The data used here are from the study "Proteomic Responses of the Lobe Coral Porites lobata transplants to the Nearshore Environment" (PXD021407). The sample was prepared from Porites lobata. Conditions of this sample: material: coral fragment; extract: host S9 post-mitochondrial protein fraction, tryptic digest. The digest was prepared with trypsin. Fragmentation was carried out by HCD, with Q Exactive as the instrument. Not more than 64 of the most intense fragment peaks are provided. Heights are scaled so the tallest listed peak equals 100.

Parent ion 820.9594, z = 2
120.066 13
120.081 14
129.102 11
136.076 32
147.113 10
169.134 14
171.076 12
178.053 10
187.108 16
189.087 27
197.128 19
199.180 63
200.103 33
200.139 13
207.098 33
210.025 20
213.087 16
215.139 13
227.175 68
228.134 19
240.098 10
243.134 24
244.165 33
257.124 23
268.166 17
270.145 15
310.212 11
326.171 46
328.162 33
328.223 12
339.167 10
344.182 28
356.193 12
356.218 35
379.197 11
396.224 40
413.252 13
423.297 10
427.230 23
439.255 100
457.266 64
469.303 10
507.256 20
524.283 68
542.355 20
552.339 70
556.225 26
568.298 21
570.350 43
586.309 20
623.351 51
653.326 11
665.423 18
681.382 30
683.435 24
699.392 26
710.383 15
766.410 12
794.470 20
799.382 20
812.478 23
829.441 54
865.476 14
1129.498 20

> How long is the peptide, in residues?
Number of residues: 15.

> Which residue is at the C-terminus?
Threonine, written T.

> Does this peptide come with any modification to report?
No.

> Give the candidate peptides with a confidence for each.
IIETILEPVAQQVST (almost certain, 99%)

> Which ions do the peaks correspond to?
120.066: y1 | 207.098: y2 | 829.441: y8 | 227.175: b2 | 356.218: b3 | 457.266: b4 | 570.350: b5 | 683.435: b6 | 812.478: b7 | 189.087: y2-H2O | 439.255: b4-H2O | 552.339: b5-H2O | 665.423: b6-H2O | 794.470: b7-H2O | 199.180: a2 | 328.223: a3 | 542.355: a5 | 169.134: internal PV-CO | 187.108: internal VS | 197.128: internal PV | 200.103: internal AQ | 200.139: internal QV-CO | 215.139: internal TI | 228.134: internal QV | 243.134: internal IE | 257.124: internal QQ | 268.166: internal PVA | 326.171: internal EPV | 328.162: internal AQQ | 344.182: internal IET | 356.193: internal QQV | 396.224: internal PVAQ | 427.230: internal VAQQ | 524.283: internal PVAQQ | 623.351: internal PVAQQV

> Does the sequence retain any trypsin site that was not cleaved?
No.

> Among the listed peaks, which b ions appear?
b2, b3, b4, b5, b6 and b7.

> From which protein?
Vinculin (PLOB_00004932, A0ABN8QBZ3), residues 8 to 22.